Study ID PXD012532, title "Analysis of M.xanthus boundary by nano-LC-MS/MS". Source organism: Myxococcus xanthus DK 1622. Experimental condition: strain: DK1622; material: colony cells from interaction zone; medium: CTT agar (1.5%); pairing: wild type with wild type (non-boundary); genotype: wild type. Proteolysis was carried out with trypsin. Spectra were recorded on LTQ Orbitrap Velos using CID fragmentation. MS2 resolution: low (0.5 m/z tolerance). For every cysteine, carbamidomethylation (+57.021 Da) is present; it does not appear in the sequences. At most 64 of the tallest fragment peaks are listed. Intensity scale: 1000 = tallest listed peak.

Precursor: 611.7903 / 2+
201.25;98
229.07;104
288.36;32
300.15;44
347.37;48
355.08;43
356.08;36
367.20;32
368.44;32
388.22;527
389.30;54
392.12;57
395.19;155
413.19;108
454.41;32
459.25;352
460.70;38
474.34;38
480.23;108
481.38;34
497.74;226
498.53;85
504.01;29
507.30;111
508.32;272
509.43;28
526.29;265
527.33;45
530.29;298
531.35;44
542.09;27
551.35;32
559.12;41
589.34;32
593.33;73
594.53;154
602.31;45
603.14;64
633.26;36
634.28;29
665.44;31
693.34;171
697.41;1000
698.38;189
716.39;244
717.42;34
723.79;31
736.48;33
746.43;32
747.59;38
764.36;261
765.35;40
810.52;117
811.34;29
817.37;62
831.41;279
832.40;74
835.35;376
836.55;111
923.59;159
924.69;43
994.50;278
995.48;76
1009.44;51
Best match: DLYDWAAPGSK [confident, 99%]
Formula: C56H79N13O18 | Mass error: -0.5 ppm | Taxon: Myxococcus xanthus | Measured neutral mass: 1221.566 Da | Order not fixed by the main ion series: D1-L2, P8-K11
Annotation:
- a2, 201.25
- b2, 229.07
- y4, 388.22
- y4 M+1, 389.30
- b3, 392.12
- y5, 459.25
- y9^2, 497.74
- b4, 507.30
- y6, 530.29
- y6 M+1, 531.35
- b5, 693.34
- y7, 716.39
- y7 M+1, 717.42
- b6, 764.36
- b6 M+1, 765.35
- b7-H2O, 817.37
- y8, 831.41
- y8 M+1, 832.40
- b7, 835.35
- y9, 994.50
- y9 M+1, 995.48